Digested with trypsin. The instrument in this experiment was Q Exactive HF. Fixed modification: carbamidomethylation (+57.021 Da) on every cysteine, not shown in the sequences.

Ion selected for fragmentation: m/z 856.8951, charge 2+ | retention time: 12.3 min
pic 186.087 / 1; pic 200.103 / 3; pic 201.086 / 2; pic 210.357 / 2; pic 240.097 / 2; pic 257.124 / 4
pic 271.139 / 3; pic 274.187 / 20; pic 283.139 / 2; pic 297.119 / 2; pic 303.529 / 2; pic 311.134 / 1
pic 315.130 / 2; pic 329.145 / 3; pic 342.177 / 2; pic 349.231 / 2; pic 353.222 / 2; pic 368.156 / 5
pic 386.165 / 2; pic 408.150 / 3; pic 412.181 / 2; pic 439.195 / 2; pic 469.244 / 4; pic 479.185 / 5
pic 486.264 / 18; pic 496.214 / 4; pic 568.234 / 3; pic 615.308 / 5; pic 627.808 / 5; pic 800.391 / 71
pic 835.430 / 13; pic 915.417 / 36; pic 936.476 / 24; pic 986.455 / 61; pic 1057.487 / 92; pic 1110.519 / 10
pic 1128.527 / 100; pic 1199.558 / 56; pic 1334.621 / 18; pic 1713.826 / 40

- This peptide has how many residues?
  19 residues in total.

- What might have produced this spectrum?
  1) GAAEGQAAAADGGAEPDVR (secure)

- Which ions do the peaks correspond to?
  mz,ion
186.09,int(GQ)
200.10,b3
201.09,int(AE)
257.12,int(GQA)
271.14,int(QAA)
274.19,y2
297.12,int(EGQ-H2O)
311.13,b4-H2O
315.13,int(EGQ)
329.15,b4
342.18,int(QAAA)
368.16,b5-H2O
386.17,b5
469.24,y4-NH3
486.26,y4
496.21,b6-H2O
568.23,b7-NH3
615.31,y5
800.39,y8
915.42,y9
986.46,y10
1057.49,y11
1110.52,y12-H2O
1128.53,y12
1199.56,y13

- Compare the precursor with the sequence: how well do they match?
  Since the calculated m/z is 856.8954, the error works out to -0.3 ppm.